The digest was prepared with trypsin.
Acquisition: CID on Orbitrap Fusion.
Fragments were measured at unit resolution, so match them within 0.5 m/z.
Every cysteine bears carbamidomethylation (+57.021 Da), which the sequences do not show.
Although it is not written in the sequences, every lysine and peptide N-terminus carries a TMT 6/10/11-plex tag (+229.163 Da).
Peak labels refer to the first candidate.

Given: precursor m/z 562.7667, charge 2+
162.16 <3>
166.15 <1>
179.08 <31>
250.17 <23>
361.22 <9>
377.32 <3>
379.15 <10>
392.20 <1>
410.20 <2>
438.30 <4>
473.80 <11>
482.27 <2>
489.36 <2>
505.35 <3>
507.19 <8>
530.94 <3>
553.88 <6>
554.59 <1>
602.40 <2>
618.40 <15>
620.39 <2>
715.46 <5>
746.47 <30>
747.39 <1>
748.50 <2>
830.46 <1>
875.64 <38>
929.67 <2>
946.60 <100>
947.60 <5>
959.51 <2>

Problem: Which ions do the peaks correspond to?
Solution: 179.08: y_1 +C, 250.17: y_2 +A, 379.15: y_3 +E, 507.19: y_4 +Q, 620.39: y_5 +L, 377.32: b_1 +M[+15.9949], 505.35: b_2 +Q, 618.40: b_3 +L, 746.47: b_4 +Q, 875.64: b_5 +E, 946.60: b_6 +A, 162.16: y_1-NH3, 361.22: y_3-H2O, 929.67: b_6-NH3, 553.88: parent-H2O++, 747.39: b_4 isotope, 947.60: b_6 isotope

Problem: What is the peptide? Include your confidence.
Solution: M[+15.9949]QLQEAC
Match probability: 0.99

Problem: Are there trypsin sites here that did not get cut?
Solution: No site was missed.

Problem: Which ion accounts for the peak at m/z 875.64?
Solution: The identity of the m/z 875.64 peak is b_5: the first 5 residues (MQLQE), charge 1+.